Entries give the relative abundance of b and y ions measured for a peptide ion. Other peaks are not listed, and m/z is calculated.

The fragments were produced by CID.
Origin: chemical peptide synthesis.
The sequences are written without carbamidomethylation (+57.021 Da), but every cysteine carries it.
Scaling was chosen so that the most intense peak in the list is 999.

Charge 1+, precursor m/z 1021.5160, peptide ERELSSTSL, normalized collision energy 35
286.151 10 b2
415.194 60 b3
494.246 20 y5
528.278 40 b4
607.330 10 y6
615.310 40 b5
702.342 40 b6
736.372 10 y7
803.389 60 b7
890.421 430 b8
892.473 999 y8

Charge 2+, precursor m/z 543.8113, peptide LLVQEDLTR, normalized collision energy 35
175.119 20 y1
227.175 440 b2
276.167 80 y2
326.244 150 b3
381.193 40 y6^2
389.251 70 y3
430.727 559 y7^2
454.302 80 b4
487.269 50 y8^2
504.278 180 y4
583.345 50 b5
633.320 480 y5
698.372 40 b6
761.379 799 y6
811.456 40 b7
860.447 999 y7
912.504 30 b8
973.531 40 y8

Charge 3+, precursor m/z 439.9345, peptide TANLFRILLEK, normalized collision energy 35
173.092 80 b2
352.198 10 b6^2
386.258 20 y6^2
389.239 20 y3
400.219 10 b4
459.792 120 y7^2
516.334 140 y8^2
573.356 999 y9^2
608.874 130 y10^2
615.408 30 y5

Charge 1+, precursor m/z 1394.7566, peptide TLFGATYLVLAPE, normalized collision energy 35
867.461 23 b8
966.529 91 b9
1033.556 34 y10
1079.614 182 b10
1150.651 999 b11

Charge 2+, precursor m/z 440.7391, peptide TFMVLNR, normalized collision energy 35
249.123 410 b2
289.162 50 y2
316.681 40 y5^2
380.164 140 b3
390.215 20 y6^2
402.246 240 y3
479.232 130 b4
501.314 260 y4
592.316 40 b5
632.355 999 y5

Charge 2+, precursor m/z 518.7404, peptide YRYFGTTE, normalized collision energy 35
148.060 70 y1
249.108 460 y2
320.172 170 b2
350.156 40 y3
394.690 10 b6^2
407.177 130 y4
445.214 210 b7^2
483.235 160 b3
554.246 110 y5
630.303 430 b4
687.325 150 b5
717.309 220 y6
788.373 969 b6
873.410 20 y7
889.420 999 b7

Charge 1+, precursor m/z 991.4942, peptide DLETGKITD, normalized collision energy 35
358.161 20 b3
459.209 80 b4
476.271 50 y4
516.230 90 b5
533.293 70 y5
634.341 160 y6
644.325 190 b6
757.409 999 b7
763.383 40 y7
858.457 300 b8
876.467 260 y8

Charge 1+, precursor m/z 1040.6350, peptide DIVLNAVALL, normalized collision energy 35
441.271 10 b4
555.314 20 b5
600.372 10 y6
626.351 20 b6
713.456 20 y7
725.419 90 b7
796.456 310 b8
812.524 20 y8
909.540 999 b9

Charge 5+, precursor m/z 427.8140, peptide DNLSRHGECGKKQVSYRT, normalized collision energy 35
230.077 350 b2
276.167 100 y2
390.691 100 b7^2
409.549 549 y10^3
418.860 699 b11^3
439.230 549 y3
441.246 100 y7^2
452.563 150 y11^3
455.212 100 b8^2
461.558 100 b12^3
471.570 450 y12^3
504.244 400 b13^3
505.293 100 y8^2
517.256 549 y13^3
526.262 999 y4
533.804 50 y9^2
598.301 150 y15^3
613.819 100 y10^2
625.330 50 y5

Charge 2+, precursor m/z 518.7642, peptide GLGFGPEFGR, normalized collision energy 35
171.113 60 b2
228.134 90 b3
232.140 60 y2
303.156 50 y5^2
331.666 80 y6^2
375.203 190 b4
379.209 70 y3
405.201 180 y7^2
432.224 200 b5
433.711 619 y8^2
490.253 30 y9^2
508.251 10 y4
605.304 460 y5
658.320 30 b7
662.326 999 y6
805.388 50 b8
809.394 120 y7
866.416 320 y8

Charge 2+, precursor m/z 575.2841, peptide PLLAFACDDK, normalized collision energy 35
211.144 300 b2
262.140 110 y2
324.228 240 b3
377.167 30 y3
395.265 230 b4
470.216 20 y8^2
526.758 10 y9^2
537.197 110 y4
542.334 150 b5
608.234 280 y5
613.371 90 b6
755.303 589 y6
773.401 30 b7
826.340 649 y7
888.428 250 b8
939.424 999 y8
1003.455 80 b9
1052.508 90 y9

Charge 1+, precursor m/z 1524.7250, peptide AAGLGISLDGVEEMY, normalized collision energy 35
483.293 79 b6
570.325 53 b7
571.207 79 y4
670.275 53 y5
683.409 105 b8
727.297 184 y6
798.436 473 b9
842.324 289 y7
855.457 184 b10
954.525 368 b11
955.408 999 y8
1042.440 421 y9
1083.568 421 b12
1155.524 184 y10
1212.545 736 y11
1325.629 394 y12
1343.651 605 b14
1382.651 289 y13
1453.688 79 y14

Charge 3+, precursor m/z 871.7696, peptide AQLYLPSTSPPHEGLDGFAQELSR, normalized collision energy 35
313.187 30 b3
476.250 30 b4
589.334 140 b5
703.373 10 y6
826.905 150 y15^2
853.923 10 b16^2
907.463 30 y8
920.945 10 y17^2
955.968 10 b18^2
961.499 40 b9
964.461 20 y18^2
1012.987 999 y19^2
1069.529 210 y20^2
1151.061 260 y21^2
1207.603 230 y22^2

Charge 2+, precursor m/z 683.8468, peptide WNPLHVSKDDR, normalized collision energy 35
290.146 509 y2
301.130 80 b2
324.666 10 b5^2
398.182 20 b3
405.173 50 y3
417.716 80 b7^2
428.717 160 y7^2
485.259 30 y8^2
511.266 40 b4
533.786 999 y9^2
590.807 160 y10^2
596.791 80 b10^2
620.300 350 y5
648.325 120 b5
719.368 310 y6
747.394 170 b6
834.426 30 b7
856.427 420 y7
962.521 30 b8
969.511 50 y8
1066.564 440 y9
1077.548 430 b9
1192.575 150 b10